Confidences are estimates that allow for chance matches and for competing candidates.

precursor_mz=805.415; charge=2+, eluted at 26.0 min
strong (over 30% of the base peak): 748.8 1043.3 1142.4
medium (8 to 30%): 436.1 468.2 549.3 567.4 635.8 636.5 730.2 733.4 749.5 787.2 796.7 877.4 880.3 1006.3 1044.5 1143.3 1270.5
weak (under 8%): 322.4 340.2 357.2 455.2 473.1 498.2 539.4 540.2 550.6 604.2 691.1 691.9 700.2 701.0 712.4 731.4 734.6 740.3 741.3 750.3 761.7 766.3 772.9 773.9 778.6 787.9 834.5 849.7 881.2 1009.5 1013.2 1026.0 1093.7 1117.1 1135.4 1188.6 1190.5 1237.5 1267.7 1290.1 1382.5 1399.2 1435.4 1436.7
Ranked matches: {"LPEKVYFEENSVR": "99%"}
Mods: none
Monoisotopic mass: 1608.8148 Da
Share of listed intensity explained: 68%
Protein's organism: Trichococcus patagoniensis
Measured neutral mass: 1608.815 Da
Stretches of unproven order: N10-V12
Fragment assignments: 340.2 = b3 | 468.2 = b4 | 549.3 = b5-H2O | 567.4 = b5 | 604.2 = y5 | 635.8 = y10++ | 700.2 = y11++ | 712.4 = b6-H2O | 730.2 = b6 | 733.4 = y6 | 734.6 = y6 M+1 | 748.8 = y12++ | 877.4 = b7 | 880.3 = y7 | 881.2 = y7 M+1 | 1006.3 = b8 | 1043.3 = y8 | 1044.5 = y8 M+1 | 1135.4 = b9 | 1142.4 = y9 | 1143.3 = y9 M+1 | 1270.5 = y10 | 1382.5 = y11-NH3 | 1435.4 = b12

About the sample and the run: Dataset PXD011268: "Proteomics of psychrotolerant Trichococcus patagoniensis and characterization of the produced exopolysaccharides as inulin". The biological material was derived from Trichococcus patagoniensis. Digestion was done with trypsin. Precursors were fragmented using CID; instrument: LTQ Orbitrap. Fragment m/z values are accurate only to about 0.5.